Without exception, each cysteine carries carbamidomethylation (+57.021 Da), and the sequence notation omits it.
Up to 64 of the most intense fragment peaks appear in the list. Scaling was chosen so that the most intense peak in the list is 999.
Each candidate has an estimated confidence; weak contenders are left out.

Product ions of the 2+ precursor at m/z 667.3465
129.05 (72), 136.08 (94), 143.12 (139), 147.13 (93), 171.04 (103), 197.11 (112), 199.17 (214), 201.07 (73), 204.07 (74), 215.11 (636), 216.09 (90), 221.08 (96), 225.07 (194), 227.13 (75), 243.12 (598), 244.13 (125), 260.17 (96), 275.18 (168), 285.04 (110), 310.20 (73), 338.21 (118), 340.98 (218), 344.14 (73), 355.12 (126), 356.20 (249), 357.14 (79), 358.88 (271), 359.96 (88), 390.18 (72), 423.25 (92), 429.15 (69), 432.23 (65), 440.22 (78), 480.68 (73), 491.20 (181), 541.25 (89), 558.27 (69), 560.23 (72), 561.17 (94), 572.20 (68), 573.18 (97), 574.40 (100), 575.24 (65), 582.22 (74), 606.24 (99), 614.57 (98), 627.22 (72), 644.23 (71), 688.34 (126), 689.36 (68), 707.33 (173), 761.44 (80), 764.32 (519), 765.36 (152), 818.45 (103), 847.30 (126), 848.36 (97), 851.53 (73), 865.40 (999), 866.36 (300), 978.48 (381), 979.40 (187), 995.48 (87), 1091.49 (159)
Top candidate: ELLITGTDTDAGK (99%)
Modifications: none; Molecular formula: C56H96N14O23; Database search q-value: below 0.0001; Source protein: ATP-dependent dethiobiotin synthetase BioD (bioD, Q114H6); Residues: 15-27; Protein's organism: Trichodesmium erythraeum
Fragment ions: 129.05 = y1-H2O, 147.13 = y1, 204.07 = y2, 215.11 = a2, 225.07 = b2-H2O, 243.12 = b2, 275.18 = y3, 338.21 = b3-H2O, 356.20 = b3, 357.14 = b3 13C, 390.18 = y4, 480.68 = y10-H2O^2, 491.20 = y5, 606.24 = y6, 627.22 = b6, 707.33 = y7, 764.32 = y8, 765.36 = y8 13C, 865.40 = y9, 866.36 = y9 13C, 978.48 = y10, 979.40 = y10 13C, 1091.49 = y11

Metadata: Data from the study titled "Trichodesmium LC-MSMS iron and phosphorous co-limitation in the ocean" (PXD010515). Source organism: Trichodesmium erythraeum IMS101. Experimental condition: strain: IMS101. Digestion of the proteins employed trypsin. Data were collected on Orbitrap Fusion. Low-resolution MS/MS; allow 0.5 m/z on fragment masses.